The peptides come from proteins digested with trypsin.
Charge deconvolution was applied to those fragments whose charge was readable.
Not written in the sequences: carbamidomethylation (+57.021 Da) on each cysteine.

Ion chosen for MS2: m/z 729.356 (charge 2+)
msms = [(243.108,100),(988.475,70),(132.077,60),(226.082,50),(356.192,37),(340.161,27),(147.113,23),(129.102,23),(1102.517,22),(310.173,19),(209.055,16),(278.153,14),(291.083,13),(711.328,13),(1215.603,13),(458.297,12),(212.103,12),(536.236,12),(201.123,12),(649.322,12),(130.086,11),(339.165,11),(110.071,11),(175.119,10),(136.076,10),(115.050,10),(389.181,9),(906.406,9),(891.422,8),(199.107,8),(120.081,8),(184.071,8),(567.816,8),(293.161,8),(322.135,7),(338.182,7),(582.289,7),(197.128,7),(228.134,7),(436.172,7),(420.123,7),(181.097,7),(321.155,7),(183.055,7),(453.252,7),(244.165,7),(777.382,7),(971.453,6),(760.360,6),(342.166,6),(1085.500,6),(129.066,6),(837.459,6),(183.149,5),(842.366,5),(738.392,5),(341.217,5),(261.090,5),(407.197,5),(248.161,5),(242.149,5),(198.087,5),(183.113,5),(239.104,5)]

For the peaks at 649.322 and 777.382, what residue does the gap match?
Observed 128.060, residue mass 128.059, matched to glutamine (Q).

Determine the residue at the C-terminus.
The residue is lysine (K).

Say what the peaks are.
y1 +K (147.113), y2 +M (278.153), y3 +E (407.197), y4 +E (536.236), y5 +L (649.322), y6 +Q (777.382), y7 +N (891.422), y8 +P (988.475), y9 +N (1102.517), y10 +L (1215.603), b2 +NQ (243.108), b3 +L (356.192), y1-18 (129.102), y1-17 (130.086), y3-18 (389.181), y6-17 (760.360), y8-17 (971.453), y9-17 (1085.500), b2-17 (226.082), b3-18 (338.182), b3-17 (339.165), int(NP) (212.103), int(LN) (228.134), int(QL) (242.149), int(EM) (261.090), int(PNQ) (340.161), int(PNQLE) (582.289), int(PNQLEE) (711.328)

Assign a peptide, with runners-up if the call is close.
#1 NQLNPNQLEEMK (confidence 0.99)

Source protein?
Proteasome-associated protein ECM29 homolog isoform X1 (LOC118282409, A0A9R0DLS0, Spodoptera frugiperda), residues 210 to 221; the same sequence is also encoded elsewhere (other genes: 2).

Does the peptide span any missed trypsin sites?
There are none.

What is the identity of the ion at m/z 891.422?
Ion y7 is the peak at m/z 891.422: the last 7 residues (NQLEEMK), charge 1+.

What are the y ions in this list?
y1, y2, y3, y4, y5, y6, y7, y8, y9 and y10.